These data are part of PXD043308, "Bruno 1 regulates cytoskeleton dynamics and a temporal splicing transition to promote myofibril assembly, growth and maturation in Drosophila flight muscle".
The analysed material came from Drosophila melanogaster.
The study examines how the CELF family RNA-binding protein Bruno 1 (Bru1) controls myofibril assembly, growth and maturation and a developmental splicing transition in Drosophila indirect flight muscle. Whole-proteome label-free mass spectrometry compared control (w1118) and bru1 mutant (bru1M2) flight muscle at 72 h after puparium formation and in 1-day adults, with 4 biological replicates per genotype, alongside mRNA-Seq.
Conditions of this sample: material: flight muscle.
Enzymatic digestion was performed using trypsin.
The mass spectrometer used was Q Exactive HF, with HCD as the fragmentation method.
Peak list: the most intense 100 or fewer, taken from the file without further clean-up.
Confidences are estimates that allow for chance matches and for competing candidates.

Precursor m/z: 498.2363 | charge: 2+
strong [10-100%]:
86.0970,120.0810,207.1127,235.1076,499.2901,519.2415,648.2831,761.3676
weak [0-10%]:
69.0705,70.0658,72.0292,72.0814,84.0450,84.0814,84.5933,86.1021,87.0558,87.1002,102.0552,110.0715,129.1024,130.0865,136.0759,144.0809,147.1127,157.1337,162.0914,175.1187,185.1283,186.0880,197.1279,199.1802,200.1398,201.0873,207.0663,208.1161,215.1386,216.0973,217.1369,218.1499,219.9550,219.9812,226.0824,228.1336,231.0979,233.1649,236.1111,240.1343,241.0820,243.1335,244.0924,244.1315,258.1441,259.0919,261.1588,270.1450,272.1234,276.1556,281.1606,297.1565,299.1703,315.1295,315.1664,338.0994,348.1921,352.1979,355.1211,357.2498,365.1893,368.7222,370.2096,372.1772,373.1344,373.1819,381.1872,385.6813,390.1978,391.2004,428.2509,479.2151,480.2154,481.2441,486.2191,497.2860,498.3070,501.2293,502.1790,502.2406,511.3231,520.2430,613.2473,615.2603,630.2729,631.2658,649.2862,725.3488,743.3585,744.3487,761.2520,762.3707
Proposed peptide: SFIEENEK
Confidence: 0.99
Competing matches: n/a
Mods: none
Theoretical neutral mass: 994.4607 Da
Share of listed intensity explained: 81%
Cleavages seen: 6 of 7
Precursor neutral mass: 994.458 Da
Order taken from the database: S1-F2
Matched peaks:
84.0450  E-H2O immonium
84.0814  K-NH3 immonium
86.0970  L/I immonium
87.0558  N immonium
87.1002  L/I immonium 13C
102.0552  E immonium
120.0810  F immonium
129.1024  y1-H2O
130.0865  y1-NH3
147.1127  y1
207.1127  a2
208.1161  a2 13C
215.1386  int IE-CO
216.0973  int EN-CO
226.0824  int EN-H2O
231.0979  int EE-CO
233.1649  int FI-CO
235.1076  b2
236.1111  b2 13C
241.0820  int EE-H2O
243.1335  int IE
244.0924  int EN
258.1441  y2-H2O
259.0919  int EE
261.1588  int FI
276.1556  y2
348.1921  b3
372.1772  int IEE
373.1344  int EEN
381.1872  y6 2+
390.1978  y3
391.2004  y3 13C
486.2191  int IEEN
501.2293  y4-H2O
502.1790  int EENE
519.2415  y4
520.2430  y4 13C
630.2729  y5-H2O
648.2831  y5
649.2862  y5 13C
743.3585  y6-H2O
761.3676  y6
762.3707  y6 13C